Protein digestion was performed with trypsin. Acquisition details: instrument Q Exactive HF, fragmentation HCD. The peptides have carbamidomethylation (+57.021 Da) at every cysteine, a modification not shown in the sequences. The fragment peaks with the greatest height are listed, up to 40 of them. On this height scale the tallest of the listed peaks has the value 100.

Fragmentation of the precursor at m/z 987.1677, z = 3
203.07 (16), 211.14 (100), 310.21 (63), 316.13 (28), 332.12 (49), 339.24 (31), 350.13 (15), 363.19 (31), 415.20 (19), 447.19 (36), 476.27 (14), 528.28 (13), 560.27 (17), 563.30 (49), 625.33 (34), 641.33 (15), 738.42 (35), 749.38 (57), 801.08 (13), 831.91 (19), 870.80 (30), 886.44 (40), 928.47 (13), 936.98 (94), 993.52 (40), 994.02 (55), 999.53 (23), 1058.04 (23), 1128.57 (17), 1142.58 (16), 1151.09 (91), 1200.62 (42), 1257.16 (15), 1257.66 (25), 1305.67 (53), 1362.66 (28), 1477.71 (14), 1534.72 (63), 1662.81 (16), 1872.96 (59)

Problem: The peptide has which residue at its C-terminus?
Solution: Lysine, symbol K.

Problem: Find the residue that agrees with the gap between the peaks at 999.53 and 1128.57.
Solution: The step is 129.04; glutamate (E) has residue mass 129.04 and matches it.

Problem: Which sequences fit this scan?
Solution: DSFPLVWELPLKGDSFELHWSITDK
Probability: 99%

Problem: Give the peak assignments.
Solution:
* 203.07 = b2
* 211.14 = int(PL)
* 310.21 = int(PLV)
* 316.13 = int(WE)
* 332.12 = b3-H2O
* 339.24 = int(PLK)
* 350.13 = b3
* 363.19 = y3
* 415.20 = int(VWE)
* 447.19 = b4
* 476.27 = y4
* 528.28 = int(LVWE)
* 560.27 = b5
* 563.30 = y5
* 625.33 = int(PLVWE)
* 641.33 = b6-H2O
* 738.42 = int(PLVWEL)
* 749.38 = y6
* 831.91 = y14++
* 870.80 = y22+++
* 886.44 = y7
* 928.47 = y16-NH3++
* 936.98 = y16++
* 993.52 = y17++
* 994.02 = y17++ isotope
* 999.53 = y8
* 1058.04 = y18++
* 1128.57 = y9
* 1142.58 = y19-NH3++
* 1151.09 = y19++
* 1200.62 = y20++
* 1257.16 = y21++
* 1257.66 = y21++ isotope
* 1305.67 = y22++
* 1362.66 = y11
* 1534.72 = y13
* 1662.81 = y14
* 1872.96 = y16